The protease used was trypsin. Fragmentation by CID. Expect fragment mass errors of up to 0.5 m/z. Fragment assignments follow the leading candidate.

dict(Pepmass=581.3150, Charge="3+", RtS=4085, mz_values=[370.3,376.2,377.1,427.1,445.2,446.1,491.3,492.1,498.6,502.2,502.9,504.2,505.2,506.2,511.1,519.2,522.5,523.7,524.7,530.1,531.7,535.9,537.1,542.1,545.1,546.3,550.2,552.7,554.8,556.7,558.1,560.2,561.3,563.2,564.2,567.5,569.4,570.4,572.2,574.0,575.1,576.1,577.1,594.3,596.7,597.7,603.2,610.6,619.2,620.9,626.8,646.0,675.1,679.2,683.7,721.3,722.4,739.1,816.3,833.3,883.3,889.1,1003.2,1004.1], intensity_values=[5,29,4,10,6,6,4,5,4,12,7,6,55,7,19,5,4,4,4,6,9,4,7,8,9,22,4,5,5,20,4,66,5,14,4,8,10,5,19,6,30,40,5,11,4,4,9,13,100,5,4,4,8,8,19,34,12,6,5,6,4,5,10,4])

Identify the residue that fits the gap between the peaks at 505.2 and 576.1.
Subtraction gives 70.9, which matches the residue mass of alanine (A) (71.0).

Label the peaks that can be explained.
376.2 is y1, 505.2 is y2, 576.1 is y3, 427.1 is y5++, 511.1 is y7++, 721.3 is b4, 619.2 is b9++, 683.7 is b10++, 546.3 is a3, 502.2 is b7++ or y7-H2O++, 377.1 is y1 M+1, 506.2 is y2 M+1, 577.1 is y3 M+1, 722.4 is b4 M+1

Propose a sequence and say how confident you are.
[TMT6plex]-TGWFPANYAEK[TMT6plex] 99%

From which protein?
Intersectin-1 (Itsn1, Q9Z0R4), residues 786 to 796.

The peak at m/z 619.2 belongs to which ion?
Ion: b9++. m/z: 619.2. Corresponds to the first 9 residues (TGWFPANYA), charge 2+.

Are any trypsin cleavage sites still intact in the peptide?
There are none.